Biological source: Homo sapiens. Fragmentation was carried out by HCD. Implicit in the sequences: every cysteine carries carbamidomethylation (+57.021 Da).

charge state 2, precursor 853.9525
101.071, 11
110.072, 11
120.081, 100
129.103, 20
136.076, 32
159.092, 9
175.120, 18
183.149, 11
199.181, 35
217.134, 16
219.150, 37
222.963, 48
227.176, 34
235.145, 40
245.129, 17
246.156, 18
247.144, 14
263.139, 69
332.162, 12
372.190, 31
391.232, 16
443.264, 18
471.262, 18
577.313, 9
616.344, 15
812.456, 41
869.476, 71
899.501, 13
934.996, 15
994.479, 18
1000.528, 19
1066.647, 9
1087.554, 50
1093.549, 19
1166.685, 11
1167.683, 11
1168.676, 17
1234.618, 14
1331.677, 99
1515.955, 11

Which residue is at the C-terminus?
R (arginine).

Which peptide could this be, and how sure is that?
{"YVLPFSMGPVGSPLSR": 0.99}

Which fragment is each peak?
120.081 [F immonium], 1331.677 [y13], 869.476 [y9], 263.139 [b2], 1087.554 [y11], 812.456 [y8], 235.145 [a2], 136.076 [Y immonium], 1000.528 [y10], 175.120 [y1], 245.129 [b2-H2O], 616.344 [y6], 1234.618 [y12], 332.162 [internal PFS]

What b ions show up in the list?
b2.

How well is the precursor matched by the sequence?
The theoretical m/z is 853.9504, which gives an error of +2.5 ppm.

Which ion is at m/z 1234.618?
m/z 1234.618 = y12; the last 12 residues (FSMGPVGSPLSR), charge 1+.